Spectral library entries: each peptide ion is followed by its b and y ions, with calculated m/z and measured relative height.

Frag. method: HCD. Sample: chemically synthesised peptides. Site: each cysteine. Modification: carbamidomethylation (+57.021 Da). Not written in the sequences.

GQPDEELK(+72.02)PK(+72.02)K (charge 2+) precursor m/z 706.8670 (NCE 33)
147.113|14 "y1"
186.087|33 "b2"
347.229|9 "y2"
444.282|100 "y3"
614.327|47 "y9^2+"
644.398|25 "y4"
757.482|12 "y5"
886.524|12 "y6"
1015.567|17 "y7"
1130.594|22 "y8"
1227.647|49 "y9"

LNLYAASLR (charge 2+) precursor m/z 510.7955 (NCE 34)
175.119|100 "y1"
228.134|39 "b2"
288.203|13 "y2"
341.218|3 "b3"
375.235|38 "y3"
446.272|4 "y4"
517.309|26 "y5"
680.373|13 "y6"
793.457|8 "y7"

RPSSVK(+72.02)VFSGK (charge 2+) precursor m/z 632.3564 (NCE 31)
147.113|52 "y1"
204.134|100 "y2"
254.161|2 "b2"
291.166|99 "y3"
364.208|52 "b6^2+"
369.213|3 "y6^2+"
413.743|29 "b7^2+"
418.747|1 "y7^2+"
428.225|3 "b4"
438.235|64 "y4"
487.277|6 "b8^2+"
505.779|5 "y9^2+"
527.294|14 "b5"
530.793|6 "b9^2+"
537.303|21 "y5"
554.306|9 "y10^2+"
559.304|2 "b10^2+"
727.410|48 "b6"
737.419|7 "y6"
826.478|80 "b7"
836.488|1 "y7"
923.520|2 "y8"
973.547|46 "b8"
1010.552|2 "y9"
1060.579|32 "b9"
1107.604|12 "y10"
1117.600|28 "b10"

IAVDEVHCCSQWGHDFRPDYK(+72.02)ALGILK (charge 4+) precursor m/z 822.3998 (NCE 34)
147.113|86 "y1"
185.128|100 "b2"
187.144|9 "y3^2+"
260.197|78 "y2"
284.197|13 "b3"
373.281|4 "y3"
399.224|9 "b4"
430.302|27 "y4"
528.266|9 "b5"
543.386|12 "y5"
582.318|11 "y14^3+"
601.325|7 "y15^3+"
614.424|6 "y6"
663.351|6 "y16^3+"
746.930|72 "y12^2+"
804.443|22 "y13^2+"
814.540|5 "y7"
872.973|16 "y14^2+"
901.483|32 "y15^2+"
977.603|21 "y8"
994.523|22 "y16^2+"
1001.801|16 "y24^3+"
1058.503|7 "y26^3+"
1102.068|14 "y18^2+"
1189.683|10 "y10"
1372.603|6 "b22^2+"
1492.852|8 "y12"

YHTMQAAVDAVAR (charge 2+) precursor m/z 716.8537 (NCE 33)
175.119|10 "y1"
246.156|1 "y2"
301.130|100 "b2"
345.224|1 "y3"
402.177|25 "b3"
402.179|25 "b7^2+"
416.262|25 "y4"
531.289|5 "y5"
533.218|2 "b4"
630.357|6 "y6"
635.322|12 "y12^2+"
661.276|3 "b5"
701.394|13 "y7"
732.313|2 "b6"
772.431|22 "y8"
900.490|25 "y9"
1031.530|42 "y10"
1132.578|90 "y11"

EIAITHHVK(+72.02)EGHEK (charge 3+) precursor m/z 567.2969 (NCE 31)
147.113|18 "y1"
207.111|3 "y3^2+"
243.134|8 "b2"
276.155|16 "y2"
314.171|4 "b3"
400.201|3 "y6^2+"
413.214|3 "y3"
449.735|1 "y7^2+"
470.236|3 "y4"
518.265|14 "y8^2+"
528.303|2 "b5"
586.794|38 "y9^2+"
599.278|11 "y5"
637.318|51 "y10^2+"
693.860|15 "y11^2+"
712.868|3 "b12^2+"
729.378|100 "y12^2+"
777.389|1 "b13^2+"
799.394|30 "y6"
802.421|2 "b7"
898.463|14 "y7"
1035.522|18 "y8"
1172.581|1 "y9"

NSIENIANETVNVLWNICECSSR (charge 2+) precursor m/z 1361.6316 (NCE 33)
175.119|46 "y1"
202.082|30 "b2"
315.166|33 "b3"
444.209|28 "b4"
509.214|31 "y4"
558.252|33 "b5"
638.256|13 "y5"
671.336|32 "b6"
798.287|69 "y6"
911.371|31 "y7"
1025.414|77 "y8"
1211.493|92 "y9"
1324.577|100 "y10"
1423.646|26 "y11"
1537.689|46 "y12"
1737.805|37 "y14"
1866.847|20 "y15"

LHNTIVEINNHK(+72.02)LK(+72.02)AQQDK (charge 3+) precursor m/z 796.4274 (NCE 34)
147.113|12 "y1"
251.150|100 "b2"
262.140|16 "y2"
365.193|19 "b3"
390.198|8 "y3"
466.241|9 "b4"
518.257|9 "y4"
579.325|6 "b5"
589.294|25 "y5"
620.338|8 "y9^2+"
678.393|4 "b6"
734.381|4 "y11^2+"
743.394|3 "b12^2+"
789.410|20 "y6"
790.923|4 "y12^2+"
807.436|7 "b7"
855.444|5 "y13^2+"
902.494|24 "y7"
904.979|13 "y14^2+"
961.521|7 "y15^2+"
1012.045|9 "y16^2+"
1069.066|19 "y17^2+"
1102.610|16 "y8"
1239.669|11 "y9"
1467.755|13 "y11"
1580.839|6 "y12"
1709.882|4 "y13"
1808.950|4 "y14"

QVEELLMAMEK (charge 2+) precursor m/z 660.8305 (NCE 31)
147.113|100 "y1"
228.134|34 "b2"
276.155|56 "y2"
357.177|17 "b3"
407.196|41 "y3"
478.233|55 "y4"
482.746|1 "y8^2+"
547.267|10 "y9^2+"
599.304|11 "b5"
609.273|59 "y5"
712.388|9 "b6"
722.358|54 "y6"
835.442|36 "y7"
843.428|6 "b7"
914.465|2 "b8"
964.484|16 "y8"
1045.506|9 "b9"
1093.527|55 "y9"
1192.595|9 "y10"

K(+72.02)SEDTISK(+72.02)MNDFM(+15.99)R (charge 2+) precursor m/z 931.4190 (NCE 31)
175.119|100 "y1"
288.155|29 "b2"
322.154|5 "y2"
417.198|29 "b3"
469.223|22 "y3"
515.228|4 "y7^2+"
532.225|26 "b4"
584.250|9 "y4"
633.273|21 "b5"
698.293|15 "y5"
746.357|11 "b6"
829.333|28 "y6"
833.389|5 "b7"
844.363|1 "b13^2+"
1029.449|14 "y7"
1033.505|2 "b8"
1116.481|53 "y8"
1229.565|8 "y9"
1330.613|12 "y10"
1445.640|7 "y11"
1574.682|2 "y12"
1661.715|3 "y13"